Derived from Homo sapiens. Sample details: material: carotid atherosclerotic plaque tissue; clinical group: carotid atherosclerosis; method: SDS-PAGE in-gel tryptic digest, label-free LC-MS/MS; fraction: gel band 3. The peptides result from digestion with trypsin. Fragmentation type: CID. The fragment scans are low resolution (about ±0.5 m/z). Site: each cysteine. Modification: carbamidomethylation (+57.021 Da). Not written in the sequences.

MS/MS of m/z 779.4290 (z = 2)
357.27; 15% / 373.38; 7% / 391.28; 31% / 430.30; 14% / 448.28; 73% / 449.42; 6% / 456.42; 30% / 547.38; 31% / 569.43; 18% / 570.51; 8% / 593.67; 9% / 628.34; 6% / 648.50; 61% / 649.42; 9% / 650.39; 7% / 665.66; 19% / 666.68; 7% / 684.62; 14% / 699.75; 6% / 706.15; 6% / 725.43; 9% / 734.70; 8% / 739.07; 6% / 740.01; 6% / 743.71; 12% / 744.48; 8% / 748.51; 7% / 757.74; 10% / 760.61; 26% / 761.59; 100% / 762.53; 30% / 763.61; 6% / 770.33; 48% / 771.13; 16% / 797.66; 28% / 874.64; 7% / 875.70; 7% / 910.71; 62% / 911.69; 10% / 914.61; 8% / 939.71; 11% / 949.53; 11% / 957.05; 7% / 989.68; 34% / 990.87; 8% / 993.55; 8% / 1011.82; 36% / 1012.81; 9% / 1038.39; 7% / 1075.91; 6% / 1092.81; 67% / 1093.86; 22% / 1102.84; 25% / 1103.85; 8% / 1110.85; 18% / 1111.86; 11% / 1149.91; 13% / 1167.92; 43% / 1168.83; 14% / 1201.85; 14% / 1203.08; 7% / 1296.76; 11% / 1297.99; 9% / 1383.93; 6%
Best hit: DLQVIDLLTVGESR
Confidence: 0.99
Elemental formula: C67H116N18O24
Monoisotopic mass: 1556.8410 Da
Cleavages seen: 12 of 13
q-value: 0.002
Taxon: Homo sapiens
Observed mass: 1556.843 Da
Peptide ends: one end was not made by the enzyme
Residues the ladder does not order: D1-L2
Matched peaks: 391.28 y3 +ESR | 448.28 y4 +G | 547.38 y5 +V | 648.50 y6 +T | 761.59 y7 +L | 874.64 y8 +L | 989.68 y9 +D | 1102.84 y10 +I | 1201.85 y11 +V | 665.66 y12^2 +Q | 357.27 b3 +DLQ | 456.42 b4 +V | 569.43 b5 +I | 684.62 b6 +D | 797.66 b7 +L | 910.71 b8 +L | 1011.82 b9 +T | 1110.85 b10 +V | 1167.92 b11 +G | 1296.76 b12 +E | 1383.93 b13 +S | 373.38 y3-18 | 430.30 y4-18 | 993.55 b9-18 | 1092.81 b10-18 | 1149.91 b11-18 | 770.33 precursor-18^2 | 449.42 y4 M+1 | 570.51 b5 M+1 | 649.42 y6 M+1 | 762.53 y7 M+1 | 911.69 b8 M+1 | 990.87 y9 M+1 | 1012.81 b9 M+1 | 1103.85 y10 M+1 | 1111.86 b10 M+1 | 1168.83 b11 M+1